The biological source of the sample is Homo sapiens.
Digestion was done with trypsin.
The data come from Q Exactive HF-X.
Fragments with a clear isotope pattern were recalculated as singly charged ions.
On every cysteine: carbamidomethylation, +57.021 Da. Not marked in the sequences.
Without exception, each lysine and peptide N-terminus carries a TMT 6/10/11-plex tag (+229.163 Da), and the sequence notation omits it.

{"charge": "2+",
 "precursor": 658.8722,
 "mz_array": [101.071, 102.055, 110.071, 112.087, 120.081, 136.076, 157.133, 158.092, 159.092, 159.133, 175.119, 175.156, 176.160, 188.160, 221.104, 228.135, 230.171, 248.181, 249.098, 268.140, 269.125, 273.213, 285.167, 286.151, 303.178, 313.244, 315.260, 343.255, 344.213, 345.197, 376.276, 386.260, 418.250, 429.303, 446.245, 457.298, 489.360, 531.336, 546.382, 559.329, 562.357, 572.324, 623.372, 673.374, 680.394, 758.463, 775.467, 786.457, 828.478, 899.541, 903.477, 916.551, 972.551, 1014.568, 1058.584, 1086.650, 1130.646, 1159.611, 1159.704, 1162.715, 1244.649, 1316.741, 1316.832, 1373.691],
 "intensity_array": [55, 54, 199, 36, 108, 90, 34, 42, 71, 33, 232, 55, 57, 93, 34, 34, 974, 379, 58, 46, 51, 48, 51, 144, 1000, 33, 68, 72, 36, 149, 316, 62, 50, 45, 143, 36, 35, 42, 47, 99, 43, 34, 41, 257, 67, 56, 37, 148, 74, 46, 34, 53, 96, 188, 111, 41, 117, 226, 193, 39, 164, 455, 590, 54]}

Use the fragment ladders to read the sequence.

Converting the precursor at m/z 658.8722 (2+) to neutral mass gives 1315.730 Da.

y series (read from the C-terminus; start 19.018, water plus a proton):
y1 175.119: +156.101 = R
y2 303.178: +128.059 = Q
y(n) 972.551: +669.373 = a gap, left open
Taking the last y ion from MH+ leaves 344.19 = D with the terminal +229.16

From the N-terminus, the b series, with one proton (1.007) as its origin:
b1 345.197: +344.190 = D with the terminal +229.16
b2 446.245: +101.048 = T
b3 559.329: +113.084 = L/I
b4 673.374: +114.045 = N
b5 786.457: +113.083 = L/I
b6 899.541: +113.084 = L/I
b7 1014.568: +115.027 = D
Mass difference, last b ion to MH+ minus H2O: 284.16 = a gap (could be Q + R, in either order)

Sequence matched: DTINLLDQR (theoretical mass 1315.730 Da). Telling L from I takes more than these masses.

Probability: 99%
Peak identities: y2 = 303.178 | tag ion = 230.171 | precursor = 1316.741 | b4 = 673.374 | y1 = 175.119 | b7 = 1014.568 | b1 = 345.197 | b5 = 786.457 | y2-NH3 = 286.151 | b2 = 446.245 | b3 = 559.329 | y8 = 972.551 | a5 = 758.463 | imm(Q) = 101.071 | y2-H2O = 285.167 | a2 = 418.250 | b6 = 899.541 | a3 = 531.336 | y1-NH3 = 158.092 | imm(R-NH3) = 112.087